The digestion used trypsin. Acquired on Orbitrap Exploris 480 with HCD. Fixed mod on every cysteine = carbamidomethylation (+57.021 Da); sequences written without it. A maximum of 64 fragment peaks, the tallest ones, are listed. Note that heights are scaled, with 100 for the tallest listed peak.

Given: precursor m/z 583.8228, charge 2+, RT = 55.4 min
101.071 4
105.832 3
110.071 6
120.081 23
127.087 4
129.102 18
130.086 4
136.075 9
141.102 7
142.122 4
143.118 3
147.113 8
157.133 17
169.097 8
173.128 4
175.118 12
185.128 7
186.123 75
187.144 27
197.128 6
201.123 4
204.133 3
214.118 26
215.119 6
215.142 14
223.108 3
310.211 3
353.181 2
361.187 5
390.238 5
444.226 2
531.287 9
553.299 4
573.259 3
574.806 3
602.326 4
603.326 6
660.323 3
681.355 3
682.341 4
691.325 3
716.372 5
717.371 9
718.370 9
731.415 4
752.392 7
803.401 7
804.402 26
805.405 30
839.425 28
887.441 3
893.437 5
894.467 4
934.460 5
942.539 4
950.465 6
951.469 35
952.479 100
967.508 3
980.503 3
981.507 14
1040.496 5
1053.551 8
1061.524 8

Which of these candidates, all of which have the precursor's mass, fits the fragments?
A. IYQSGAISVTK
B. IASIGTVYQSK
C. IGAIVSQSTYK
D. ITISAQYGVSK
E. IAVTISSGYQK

Option D.

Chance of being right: 99%
Marked peaks:
ion	m/z
y8	839.43
a2	187.14
y1-H2O	129.10
b2	215.14
immonium Y	136.08
y10	1053.55
y1	147.11
y7	752.39
b2-H2O	197.13
y4	390.24
y1-NH3	130.09
y5	553.30
immonium Q	101.07
b3-H2O	310.21
y6	681.36
Probable second peptide in the scan: NVFSNAGALDR, charge 2, m/z 582.29; its peaks: y1 175.12, b2 214.12, b3 361.19, y5 531.29, y6 602.33, y7 716.37, y8 803.40, y9 950.47